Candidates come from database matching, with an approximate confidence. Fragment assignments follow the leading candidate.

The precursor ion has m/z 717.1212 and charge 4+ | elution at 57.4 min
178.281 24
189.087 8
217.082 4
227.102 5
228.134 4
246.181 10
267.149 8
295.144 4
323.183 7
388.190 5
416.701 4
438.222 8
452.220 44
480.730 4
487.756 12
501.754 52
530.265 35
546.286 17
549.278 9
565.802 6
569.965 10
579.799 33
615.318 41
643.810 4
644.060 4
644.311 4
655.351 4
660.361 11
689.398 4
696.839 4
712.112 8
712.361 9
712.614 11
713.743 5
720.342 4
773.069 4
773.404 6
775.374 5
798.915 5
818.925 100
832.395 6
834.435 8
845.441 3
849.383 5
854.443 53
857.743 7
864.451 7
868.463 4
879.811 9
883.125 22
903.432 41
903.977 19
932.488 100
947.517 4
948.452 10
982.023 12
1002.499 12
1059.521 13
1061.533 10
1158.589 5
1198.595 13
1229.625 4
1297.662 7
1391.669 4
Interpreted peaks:
y2	246.181
y6	720.342
y7	849.383
y8	948.452
y9	1061.533
y10	1198.595
y11	1297.662
y14 2+	818.925
y14 3+	546.286
y15 2+	854.443
y15 3+	569.965
y16 2+	903.977
y17 2+	932.488
y18 2+	982.023
y22 3+	773.069
b3	323.183
b5	549.278
b7	775.374
b7 2+	388.190
b8	832.395
b8 2+	416.701
b9	903.432
b9 2+	452.220
b10	1002.499
b10 2+	501.754
b11	1059.521
b11 2+	530.265
b12	1158.589
b12 2+	579.799
b13	1229.625
b13 2+	615.318
b17 2+	834.435
y15-H2O 2+	845.441
parent-H2O 4+	712.614
internal-PE	227.102
internal-GAV	228.134
internal-PEIVHL	689.398
y22 3+ iso1	773.404
Assignment: KGHPEPEGAVGVAPEIVHLVETEEDVK
ID confidence: 0.99
Not ruled out: nothing close
Chemical formula: C126H201N33O43
Calculated monoisotopic mass: 2864.4556 Da
Precursor error: +0.0 ppm
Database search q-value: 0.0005
Protein match: 4-hydroxy-3-methylbut-2-enyl diphosphate reductase (ispH, P54473)

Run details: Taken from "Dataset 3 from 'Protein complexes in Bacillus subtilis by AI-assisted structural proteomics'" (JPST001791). The sample was sourced from Bacillus subtilis subsp. subtilis str. 168. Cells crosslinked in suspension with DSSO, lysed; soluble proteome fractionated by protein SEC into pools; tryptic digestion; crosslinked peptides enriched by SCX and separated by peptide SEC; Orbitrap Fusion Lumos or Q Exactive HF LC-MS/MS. Sample details: strain: 168; material: cells, soluble proteome; treatment: in-cell crosslinking with DSSO; extract: crosslinked peptides enriched by cation exchange and size exclusion chromatography. The proteins had been digested by trypsin. The peptides were measured on Orbitrap Fusion Lumos.